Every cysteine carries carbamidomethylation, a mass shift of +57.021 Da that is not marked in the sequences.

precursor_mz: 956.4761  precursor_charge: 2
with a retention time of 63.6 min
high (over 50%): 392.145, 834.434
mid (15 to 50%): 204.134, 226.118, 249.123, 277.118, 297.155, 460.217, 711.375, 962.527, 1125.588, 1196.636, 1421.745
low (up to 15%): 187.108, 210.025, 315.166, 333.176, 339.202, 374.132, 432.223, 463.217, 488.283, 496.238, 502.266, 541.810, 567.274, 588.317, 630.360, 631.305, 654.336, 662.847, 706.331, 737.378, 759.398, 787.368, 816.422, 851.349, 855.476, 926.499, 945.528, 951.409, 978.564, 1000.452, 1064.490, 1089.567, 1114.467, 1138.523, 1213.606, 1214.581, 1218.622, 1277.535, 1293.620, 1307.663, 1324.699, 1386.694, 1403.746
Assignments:
204.13  y2
333.18  y3
496.24  y4
567.27  y5
737.38  y7
834.43  y8
962.53  y9
1125.59  y10
1196.64  y11
1324.70  y12
662.85  y12^2
1421.75  y13
711.38  y13^2
277.12  b2
392.15  b3
787.37  b7
187.11  y2-NH3
315.17  y3-H2O
816.42  y8-H2O
1307.66  y12-NH3
654.34  y12-NH3^2
1403.75  y13-H2O
374.13  b3-H2O
1214.58  b11-H2O
249.12  a2
226.12  internal PQ
297.16  internal PQA
339.20  internal PGIA
460.22  internal PQAY
502.27  internal PGIAY
588.32  internal PQAYK
631.31  internal PGIAYE
Match: FEDVPQAYKPGIAYEGK
Assignment confidence: 99%
Modified residues: none; Chemical formula: C89H130N20O27; Calculated monoisotopic mass: 1910.9414 Da; Order not fixed by the main ion series: F1-E2, G11-I12, G16-K17

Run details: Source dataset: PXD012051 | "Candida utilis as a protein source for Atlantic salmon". The biological material was derived from Salmo salar. Recorded for this sample: material: blood plasma. The digest was prepared with trypsin. Spectra from Q Exactive.